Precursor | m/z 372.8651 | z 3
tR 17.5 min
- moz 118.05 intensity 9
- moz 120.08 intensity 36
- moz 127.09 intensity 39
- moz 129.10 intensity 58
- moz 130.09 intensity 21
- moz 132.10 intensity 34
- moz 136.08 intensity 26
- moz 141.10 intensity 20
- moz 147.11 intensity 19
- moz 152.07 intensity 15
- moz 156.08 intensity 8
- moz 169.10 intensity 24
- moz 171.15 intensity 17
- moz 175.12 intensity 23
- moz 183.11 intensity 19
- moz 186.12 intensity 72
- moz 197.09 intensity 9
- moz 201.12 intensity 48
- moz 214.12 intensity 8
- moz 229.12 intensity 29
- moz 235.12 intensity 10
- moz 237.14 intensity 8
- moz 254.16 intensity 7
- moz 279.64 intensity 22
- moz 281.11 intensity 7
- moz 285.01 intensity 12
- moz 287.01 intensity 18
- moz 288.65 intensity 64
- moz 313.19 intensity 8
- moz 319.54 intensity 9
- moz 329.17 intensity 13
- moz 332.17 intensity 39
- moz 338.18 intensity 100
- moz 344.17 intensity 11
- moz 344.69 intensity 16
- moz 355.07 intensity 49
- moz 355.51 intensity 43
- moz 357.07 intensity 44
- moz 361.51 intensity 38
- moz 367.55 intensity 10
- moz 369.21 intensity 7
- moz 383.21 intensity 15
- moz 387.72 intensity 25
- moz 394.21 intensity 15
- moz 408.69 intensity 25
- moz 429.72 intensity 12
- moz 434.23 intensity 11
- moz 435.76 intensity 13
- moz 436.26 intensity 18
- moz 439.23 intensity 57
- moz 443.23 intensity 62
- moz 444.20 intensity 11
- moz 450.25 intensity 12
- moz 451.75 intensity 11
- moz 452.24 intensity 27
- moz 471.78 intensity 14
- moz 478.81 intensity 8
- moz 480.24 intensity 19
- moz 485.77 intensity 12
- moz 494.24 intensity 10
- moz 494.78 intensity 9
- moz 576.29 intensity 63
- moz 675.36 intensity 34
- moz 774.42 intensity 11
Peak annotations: y1 +R = 175.12; y2 +Y = 338.18; y3 +T = 439.23; y4 +H = 576.29; y4(2+) = 288.65; y5 +V = 675.36; y6 +V = 774.42; y6(2+) = 387.72; y7(2+) +E = 452.24; b2 +NV = 214.12; y4-H2O(2+) = 279.64; y5-H2O(2+) = 329.17; y7-H2O(2+) = 443.23; b2-NH3 = 197.09; a2 = 186.12; imm(Y) = 136.08
Possible peptides:
1. NVEVVHTYR (0.99)
Mods: none
Calculated monoisotopic mass: 1115.5724 Da
Error: +1.0 ppm
Share of listed intensity explained: 39%
Bond coverage: 7 of 8
Taxon: Homo sapiens
Residues the ladder does not order: N1-V2

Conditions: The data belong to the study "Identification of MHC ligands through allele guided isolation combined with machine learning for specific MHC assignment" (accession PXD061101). The specimen is from Homo sapiens. Sample conditions: strain: LP-1; material: cell line MHC class I immunopeptides; extract: sequential acetonitrile elution (mix). Digestion enzyme: none used. Spectra were recorded on Q Exactive using HCD fragmentation.